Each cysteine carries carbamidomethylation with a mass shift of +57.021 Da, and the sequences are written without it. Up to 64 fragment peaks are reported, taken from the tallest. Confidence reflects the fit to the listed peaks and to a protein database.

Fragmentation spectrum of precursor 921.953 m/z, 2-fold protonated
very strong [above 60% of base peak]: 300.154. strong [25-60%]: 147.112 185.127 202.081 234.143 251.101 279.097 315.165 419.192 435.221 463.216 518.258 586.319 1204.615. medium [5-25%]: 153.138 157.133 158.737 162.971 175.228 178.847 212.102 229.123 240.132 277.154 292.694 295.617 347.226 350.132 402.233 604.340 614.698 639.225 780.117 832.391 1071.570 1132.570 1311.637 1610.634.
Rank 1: LADYIAM[+15.9949]GMKEWALSK
Estimated confidence: 65%
Lower-ranked matches: LADYIAMGM[+15.9949]KEWALSK, 25%
Protein match: Glutamine synthetase, catalytic region (Fjoh_2345, A5FHE2)
Residues: 66-81
Protein's organism: Flavobacterium johnsoniae
Ions assigned under the best match:
* 147.112 = y1
* 157.133 = a2
* 185.127 = b2
* 234.143 = y2
* 300.154 = b3
* 347.226 = y3
* 350.132 = int ADY
* 435.221 = a4
* 463.216 = b4
* 604.340 = y5
* 1132.570 = y10-CH4SO

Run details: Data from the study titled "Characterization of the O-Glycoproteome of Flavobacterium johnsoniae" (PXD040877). Organism of origin: Flavobacterium johnsoniae UW101. The sample: strain: UW101; material: soluble fraction; extract: SDS-PAGE gel bands, trypsin digest. Peptides were generated by digestion with trypsin. The mass spectrometer was Orbitrap Fusion Lumos.